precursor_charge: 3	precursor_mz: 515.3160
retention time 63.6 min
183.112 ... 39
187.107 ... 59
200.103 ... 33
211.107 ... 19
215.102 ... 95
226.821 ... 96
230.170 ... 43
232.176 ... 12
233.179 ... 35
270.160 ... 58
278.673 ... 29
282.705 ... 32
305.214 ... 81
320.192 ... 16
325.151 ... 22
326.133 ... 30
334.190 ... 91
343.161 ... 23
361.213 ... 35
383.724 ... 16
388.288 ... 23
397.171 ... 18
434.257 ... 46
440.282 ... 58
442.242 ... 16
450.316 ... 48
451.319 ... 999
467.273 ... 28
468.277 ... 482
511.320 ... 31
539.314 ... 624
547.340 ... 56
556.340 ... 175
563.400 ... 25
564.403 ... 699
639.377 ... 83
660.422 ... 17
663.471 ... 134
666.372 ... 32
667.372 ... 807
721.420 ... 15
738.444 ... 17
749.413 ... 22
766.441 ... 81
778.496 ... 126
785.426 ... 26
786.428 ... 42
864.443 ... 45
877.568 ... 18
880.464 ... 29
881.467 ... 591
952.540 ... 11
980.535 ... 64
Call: (+304.21)-YAQVDVIK(+304.21)
Chance of being right: 0.99
Chemical formula: C59[13C]14H120N12[15N]4O19
Precursor error: -0.3 ppm
Matched intensity: 82%
Bond coverage: 7 of 7
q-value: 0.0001
Fragment matches: 187.107 internal-VD-CO, 200.103 internal-AQ, 215.102 internal-VD, 282.705 y2^2+, 305.214 whole tag, 343.161 internal-QVD, 440.282 a1, 451.319 y1, 468.277 b1, 511.320 a2, 539.314 b2, 564.403 y2, 639.377 a3, 663.471 y3, 667.372 b3, 738.444 a4, 749.413 b4-NH3, 766.441 b4, 778.496 y4, 864.443 b5-NH3, 877.568 y5, 881.467 b5, 952.540 a6, 980.535 b6

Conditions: Protein digestion was performed with trypsin. Instrument = Orbitrap Fusion Lumos.